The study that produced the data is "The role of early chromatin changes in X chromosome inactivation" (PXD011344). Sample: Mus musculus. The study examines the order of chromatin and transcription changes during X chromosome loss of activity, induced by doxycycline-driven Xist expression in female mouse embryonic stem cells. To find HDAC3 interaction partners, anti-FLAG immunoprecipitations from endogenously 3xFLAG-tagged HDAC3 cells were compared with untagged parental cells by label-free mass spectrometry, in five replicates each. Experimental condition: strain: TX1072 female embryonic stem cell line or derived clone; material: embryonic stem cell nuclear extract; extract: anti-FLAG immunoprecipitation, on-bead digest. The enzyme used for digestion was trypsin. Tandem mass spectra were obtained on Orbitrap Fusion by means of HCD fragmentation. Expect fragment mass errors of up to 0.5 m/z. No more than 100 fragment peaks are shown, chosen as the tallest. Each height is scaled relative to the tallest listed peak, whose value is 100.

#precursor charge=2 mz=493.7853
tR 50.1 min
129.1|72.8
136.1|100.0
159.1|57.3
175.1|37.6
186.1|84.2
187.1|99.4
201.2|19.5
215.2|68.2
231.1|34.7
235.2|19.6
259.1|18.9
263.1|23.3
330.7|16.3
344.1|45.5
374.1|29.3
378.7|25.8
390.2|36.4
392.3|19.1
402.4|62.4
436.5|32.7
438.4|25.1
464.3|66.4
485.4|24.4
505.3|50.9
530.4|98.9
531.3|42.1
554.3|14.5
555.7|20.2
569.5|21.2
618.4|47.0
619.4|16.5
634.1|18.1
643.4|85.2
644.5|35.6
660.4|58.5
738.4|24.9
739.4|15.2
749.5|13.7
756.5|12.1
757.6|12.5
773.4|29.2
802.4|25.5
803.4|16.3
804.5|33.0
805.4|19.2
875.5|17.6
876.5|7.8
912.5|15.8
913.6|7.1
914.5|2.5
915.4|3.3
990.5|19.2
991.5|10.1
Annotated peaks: y_1 +R (175.1); y_3 +VQ (402.4); y_4 +K (530.4); y_5 +I (643.4); y_6 +L (756.5); y_6²⁺ (378.7); y_7²⁺ +D (436.5); b_2 +DD (231.1); b_3 +L (344.1); y_4+i (531.3); y_5+i (644.5)
Rank 1: DDLIKVQR (confidence 99%)
Elemental formula: C42H75N13O14 | Calculated mass: 985.5556 Da | Bonds covered: 6 of 7 | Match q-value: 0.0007 | From protein: DNA segment, Chr 17, human D6S56E 5 (D17H6S56E-5, A0ABJ3HKP8) | Protein positions: 192-199 | Stretches of unproven order: V6-Q7